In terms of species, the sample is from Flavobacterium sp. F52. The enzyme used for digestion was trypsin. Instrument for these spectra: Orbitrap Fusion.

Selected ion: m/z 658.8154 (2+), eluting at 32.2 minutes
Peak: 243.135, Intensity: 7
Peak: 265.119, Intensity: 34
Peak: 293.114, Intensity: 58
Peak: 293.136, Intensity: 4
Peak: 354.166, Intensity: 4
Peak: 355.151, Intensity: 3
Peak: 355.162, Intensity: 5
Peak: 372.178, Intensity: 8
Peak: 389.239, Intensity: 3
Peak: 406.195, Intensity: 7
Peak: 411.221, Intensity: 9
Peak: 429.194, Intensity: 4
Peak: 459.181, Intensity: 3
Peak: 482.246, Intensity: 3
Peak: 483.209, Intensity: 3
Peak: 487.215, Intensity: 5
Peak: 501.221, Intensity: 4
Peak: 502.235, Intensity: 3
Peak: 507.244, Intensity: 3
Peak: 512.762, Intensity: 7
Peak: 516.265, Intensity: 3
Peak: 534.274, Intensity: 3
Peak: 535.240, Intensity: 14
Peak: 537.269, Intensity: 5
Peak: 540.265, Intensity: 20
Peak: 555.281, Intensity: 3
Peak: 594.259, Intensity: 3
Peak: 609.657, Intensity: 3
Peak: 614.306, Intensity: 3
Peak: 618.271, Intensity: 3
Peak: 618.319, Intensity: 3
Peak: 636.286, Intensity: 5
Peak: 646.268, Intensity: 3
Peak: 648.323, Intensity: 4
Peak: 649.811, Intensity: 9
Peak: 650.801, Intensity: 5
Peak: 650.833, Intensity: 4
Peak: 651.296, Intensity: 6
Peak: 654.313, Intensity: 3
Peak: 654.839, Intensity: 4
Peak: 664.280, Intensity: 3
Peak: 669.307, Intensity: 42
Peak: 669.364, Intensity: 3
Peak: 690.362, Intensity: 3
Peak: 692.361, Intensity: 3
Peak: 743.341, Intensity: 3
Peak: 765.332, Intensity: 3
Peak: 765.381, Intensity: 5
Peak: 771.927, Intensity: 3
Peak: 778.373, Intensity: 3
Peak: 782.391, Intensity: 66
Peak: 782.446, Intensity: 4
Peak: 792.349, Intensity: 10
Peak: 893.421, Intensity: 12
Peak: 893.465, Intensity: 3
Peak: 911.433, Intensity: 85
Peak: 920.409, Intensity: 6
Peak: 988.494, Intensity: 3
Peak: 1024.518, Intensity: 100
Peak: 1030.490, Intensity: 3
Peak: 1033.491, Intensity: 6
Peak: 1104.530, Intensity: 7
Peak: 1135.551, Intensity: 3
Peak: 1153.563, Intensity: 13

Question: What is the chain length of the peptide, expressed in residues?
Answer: Length: 10 residues.

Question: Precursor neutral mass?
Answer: By the relation M = (m/z − 1.00728) × 2, M is 1315.616 Da.

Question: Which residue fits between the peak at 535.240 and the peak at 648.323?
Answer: The observed gap, 113.083, agrees with the residue mass of leucine or isoleucine (L/I), 113.084.

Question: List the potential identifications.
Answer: YEIELEEYTK
Est. probability: 99%

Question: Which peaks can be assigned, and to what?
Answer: y8 at 1024.518, y7 at 911.433, y6 at 782.391, b2 at 293.114, y5 at 669.307, a2 at 265.119, y4 at 540.265, b4 at 535.240, y9 at 1153.563, y7-H2O at 893.421, y3 at 411.221, parent-H2O++ at 649.811, internal-EIE at 372.178, y8++ at 512.762, b3 at 406.195, internal-EI at 243.135, y5-H2O at 651.296, internal-EIE-H2O at 354.166, internal-ELEE at 501.221, b5 at 648.323, a4 at 507.244, y9-H2O at 1135.551

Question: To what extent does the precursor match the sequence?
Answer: Theoretical m/z = 658.8165, thus error = -1.6 ppm.

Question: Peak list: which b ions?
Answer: b2, b3, b4 and b5.